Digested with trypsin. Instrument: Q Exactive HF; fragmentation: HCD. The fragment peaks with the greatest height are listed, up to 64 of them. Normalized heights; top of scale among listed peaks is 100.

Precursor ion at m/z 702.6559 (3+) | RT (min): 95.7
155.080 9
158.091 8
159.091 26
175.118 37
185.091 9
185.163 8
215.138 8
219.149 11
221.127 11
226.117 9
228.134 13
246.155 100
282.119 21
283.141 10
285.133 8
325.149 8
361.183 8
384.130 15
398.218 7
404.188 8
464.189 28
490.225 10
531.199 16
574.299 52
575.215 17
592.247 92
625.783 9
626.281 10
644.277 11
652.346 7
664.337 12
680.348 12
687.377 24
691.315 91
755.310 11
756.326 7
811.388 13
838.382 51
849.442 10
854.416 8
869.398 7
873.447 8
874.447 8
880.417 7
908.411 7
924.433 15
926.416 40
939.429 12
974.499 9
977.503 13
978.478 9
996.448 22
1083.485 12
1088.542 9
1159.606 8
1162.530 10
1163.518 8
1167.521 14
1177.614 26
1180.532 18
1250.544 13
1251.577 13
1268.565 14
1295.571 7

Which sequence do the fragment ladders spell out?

Since the precursor at m/z 702.6559 has charge 3+, its neutral mass is 2104.946 Da.

y series (read from the C-terminus; start 19.018, water plus a proton):
y1 175.118: +156.100 = R
y2 246.155: +71.037 = A
y3 361.183: +115.028 = D
y4 464.189: +103.006 = C
y5 592.247: +128.058 = Q
y6 691.315: +99.068 = V
y7 838.382: +147.067 = F
y8 939.429: +101.047 = T
y9 996.448: +57.019 = G
y10 1083.485: +87.037 = S
y11 1180.532: +97.047 = P
y12 1295.571: +115.039 = D
Interval from the last y ion to the full peptide (MH+): 810.38 = a stretch that the mass alone does not identify

In the b series, reading runs from the N-terminus and begins at a proton (1.007):
b2 155.080: +154.073 = a gap that may be G + P (this step gives no order)
b3 283.141: +128.061 = Q
b? 680.348: +397.207 = a stretch that the mass alone does not identify
b? 811.388: +131.040 = M
b? 926.416: +115.028 = D
b? 1167.521: +241.105 = a stretch that the mass alone does not identify
b? 1268.565: +101.044 = T

Sequence with mass gaps: [154.073 Da]Q[397.207 Da]MDPSGTFVQCDAR.

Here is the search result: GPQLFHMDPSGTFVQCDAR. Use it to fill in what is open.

154.073: GP, 154.074 by calculation
397.207: LFH, 397.211 by calculation
Peptide mass: 2104.946 Da (calculated).

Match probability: 99%
Peak assignments:
246.155	y2
592.247	y5
691.315	y6
838.382	y7
926.416	b8
175.118	y1
464.189	y4
996.448	y9
1180.532	y11
575.215	y5-NH3
531.199	int(FHMD)
384.130	int(HMD)
1268.565	b12
1167.521	b11
1250.544	b12-H2O
811.388	b7
228.134	int(VQ)
680.348	b6
939.429	y8
1083.485	y10
1162.530	y11-H2O
626.281	b12-NH3 2+
490.225	int(PSGTF)
283.141	b3
185.091	int(PS)
625.783	b12-H2O 2+
155.080	b2
226.117	int(PQ)
361.183	y3
1163.518	y11-NH3
158.091	y1-NH3
285.133	int(FH)
1295.571	y12
398.218	int(LFH)
908.411	b8-H2O
Likely interfering peptide: SGHLTSVHSPEEHSFINSFGHENTWIGLNDR [z=5] - b3 282.119, y3 404.188, y6 687.377, y7 873.447, y8 974.499, y9 1088.542